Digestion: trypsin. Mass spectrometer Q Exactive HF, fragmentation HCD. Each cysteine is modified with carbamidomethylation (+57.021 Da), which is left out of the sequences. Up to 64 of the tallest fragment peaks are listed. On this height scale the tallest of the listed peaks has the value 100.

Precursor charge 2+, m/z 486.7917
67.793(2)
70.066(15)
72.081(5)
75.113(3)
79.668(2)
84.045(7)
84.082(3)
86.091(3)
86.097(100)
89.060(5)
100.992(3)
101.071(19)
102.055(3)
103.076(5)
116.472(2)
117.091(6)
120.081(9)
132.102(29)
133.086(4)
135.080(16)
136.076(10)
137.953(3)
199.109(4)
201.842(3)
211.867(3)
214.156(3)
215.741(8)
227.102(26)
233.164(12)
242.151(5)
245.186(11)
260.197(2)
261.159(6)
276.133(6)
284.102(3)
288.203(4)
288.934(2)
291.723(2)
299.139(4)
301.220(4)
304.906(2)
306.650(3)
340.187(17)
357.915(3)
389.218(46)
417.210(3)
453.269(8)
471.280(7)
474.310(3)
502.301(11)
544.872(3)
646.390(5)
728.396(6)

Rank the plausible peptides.
LFQLPELL (0.98)

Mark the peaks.
86.097 → L/I immonium
389.218 → b3
132.102 → y1
227.102 → int PE
101.071 → Q immonium
340.187 → int LPE
70.066 → P immonium
233.164 → a2
245.186 → y2
502.301 → b4
120.081 → F immonium
453.269 → y4-H2O
471.280 → y4
84.045 → E-H2O immonium
276.133 → int FQ
261.159 → b2
728.396 → b6
242.151 → int QL
199.109 → int PE-CO
102.055 → E immonium
474.310 → a4
214.156 → int QL-CO

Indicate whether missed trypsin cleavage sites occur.
No.

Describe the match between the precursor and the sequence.
The theoretical m/z is 486.7919, which gives an error of -0.3 ppm.

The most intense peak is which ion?
Identity of m/z 86.097: L/I immonium - the immonium ion of leucine or isoleucine.